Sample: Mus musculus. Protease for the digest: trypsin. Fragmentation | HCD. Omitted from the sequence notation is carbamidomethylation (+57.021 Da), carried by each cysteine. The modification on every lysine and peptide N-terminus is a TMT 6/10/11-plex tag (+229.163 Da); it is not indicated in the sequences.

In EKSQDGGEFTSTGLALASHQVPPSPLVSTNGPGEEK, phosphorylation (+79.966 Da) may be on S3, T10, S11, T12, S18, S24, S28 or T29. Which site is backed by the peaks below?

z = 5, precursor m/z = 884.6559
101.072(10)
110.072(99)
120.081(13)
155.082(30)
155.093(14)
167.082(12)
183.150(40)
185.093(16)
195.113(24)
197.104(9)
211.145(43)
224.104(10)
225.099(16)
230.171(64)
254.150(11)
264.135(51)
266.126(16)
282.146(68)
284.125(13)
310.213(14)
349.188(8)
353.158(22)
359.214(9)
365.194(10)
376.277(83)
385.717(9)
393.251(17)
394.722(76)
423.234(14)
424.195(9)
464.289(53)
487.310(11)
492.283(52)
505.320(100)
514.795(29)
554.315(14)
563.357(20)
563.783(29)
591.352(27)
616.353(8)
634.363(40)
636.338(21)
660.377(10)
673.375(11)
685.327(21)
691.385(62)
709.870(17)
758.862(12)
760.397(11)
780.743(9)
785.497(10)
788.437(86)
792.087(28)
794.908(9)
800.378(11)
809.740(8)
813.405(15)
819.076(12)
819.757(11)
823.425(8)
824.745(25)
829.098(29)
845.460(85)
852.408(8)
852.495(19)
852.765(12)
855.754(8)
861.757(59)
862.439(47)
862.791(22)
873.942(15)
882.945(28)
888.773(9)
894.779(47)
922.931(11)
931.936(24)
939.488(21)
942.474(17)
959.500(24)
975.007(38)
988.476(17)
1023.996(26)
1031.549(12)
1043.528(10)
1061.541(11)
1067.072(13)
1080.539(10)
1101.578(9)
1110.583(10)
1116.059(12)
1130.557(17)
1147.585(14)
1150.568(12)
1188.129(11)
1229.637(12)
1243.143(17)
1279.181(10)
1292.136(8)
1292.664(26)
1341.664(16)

Compatible with b5(2+) at 563.783, b8(2+) at 685.327 and b9(2+) at 758.862: S3. Not compatible: T10. S3 fits b5(2+) at 563.783, b8(2+) at 685.327 and b9(2+) at 758.862; the alternative, S11, fails to. Take b5(2+) at 563.783, b8(2+) at 685.327 and b9(2+) at 758.862: this evidence fits S3 and not T12. The site is S3: EKS[+79.9663]QDGGEFTSTGLALASHQVPPSPLVSTNGPGEEK.

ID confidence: 99%
Ion assignments: 505.320 = y2; 110.072 = imm. H; 788.437 = y5; 845.460 = y6; 376.277 = y1; 394.722 = y5(2+); 282.146 = int. PPS; 230.171 = cleaved tag; 691.385 = y4; 861.757 = b20(3+); 492.283 = int. PPSPL; 264.135 = int. PPS-18; 894.779 = b21(3+); 211.145 = int. PL; 183.150 = int. PL-28; 634.363 = y3; 975.007 = b15-98(2+); 155.082 = int. GP; 563.783 = b5(2+); 514.795 = b5-98(2+); 882.945 = b13-98(2+); 591.352 = int. PPSPLV; 1023.996 = b15(2+); 959.500 = y7; 931.936 = b13(2+); 195.113 = int. PP; 353.158 = int. SHQ; 685.327 = b8(2+); 636.338 = b8-98(2+); 939.488 = b14-98(2+); 709.870 = b9-98(2+); 1130.557 = y9-17; 393.251 = b3-98(2+); 1243.143 = b20-98(2+); 988.476 = b14(2+); 942.474 = y7-17; 225.099 = int. SH; 266.126 = int. HQ; 185.093 = int. PS; 1341.664 = b21(2+); 310.213 = int. PLV; 1147.585 = y9; 423.234 = y6(2+); 1067.072 = b17-98(2+); 284.125 = int. PGE; 120.081 = imm. F; 1150.568 = b18-18(2+); 1116.059 = b17(2+); 167.082 = int. PS-18; 819.076 = b19(3+); 1031.549 = b16-98(2+); 758.862 = b9(2+); 800.378 = b10-18(2+); 760.397 = b10-98(2+); 922.931 = b13-18(2+); 673.375 = y4-18; 487.310 = y2-18; 1043.528 = y8-17; 365.194 = int. HQV; 1080.539 = b16(2+); 101.072 = imm. Q; 785.497 = b3-98; 1110.583 = b18-98(2+); 424.195 = int. ASHQ; 359.214 = b1; 197.104 = int. SH-28; 385.717 = y5-18(2+); 616.353 = y3-18; 1292.136 = b20(2+)